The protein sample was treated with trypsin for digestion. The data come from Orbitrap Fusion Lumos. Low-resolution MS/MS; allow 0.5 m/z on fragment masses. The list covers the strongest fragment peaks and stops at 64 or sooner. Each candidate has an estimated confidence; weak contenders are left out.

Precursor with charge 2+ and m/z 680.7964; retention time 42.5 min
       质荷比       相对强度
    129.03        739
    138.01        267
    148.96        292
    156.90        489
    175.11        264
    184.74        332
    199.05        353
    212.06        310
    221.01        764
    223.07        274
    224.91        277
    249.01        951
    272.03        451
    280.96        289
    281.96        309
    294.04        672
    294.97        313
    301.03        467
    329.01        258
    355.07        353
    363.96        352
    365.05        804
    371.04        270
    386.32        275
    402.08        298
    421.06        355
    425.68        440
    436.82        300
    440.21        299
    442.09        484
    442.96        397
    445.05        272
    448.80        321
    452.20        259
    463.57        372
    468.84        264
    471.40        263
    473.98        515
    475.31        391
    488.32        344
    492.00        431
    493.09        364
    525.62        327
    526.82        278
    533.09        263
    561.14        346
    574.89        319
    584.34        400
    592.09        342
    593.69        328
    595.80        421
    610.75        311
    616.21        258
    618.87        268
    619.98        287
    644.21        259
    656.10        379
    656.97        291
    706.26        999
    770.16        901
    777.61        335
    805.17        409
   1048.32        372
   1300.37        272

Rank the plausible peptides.
M[+15.9949]TDQVNYQAM[+15.9949]K
How sure: very high

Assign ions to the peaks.
129.03 -> y1-H2O, 221.01 -> a2, 249.01 -> b2, 294.04 -> y2, 329.01 -> y5++, 363.96 -> b3, 365.05 -> y3, 473.98 -> b4-H2O, 492.00 -> b4, 656.10 -> y5, 770.16 -> y6

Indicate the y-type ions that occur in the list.
y2, y3, y5 and y6.

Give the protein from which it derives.
Multimerin-1 (MMRN1, Q13201), residues 324 to 334.

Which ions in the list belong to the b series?
b2, b3 and b4.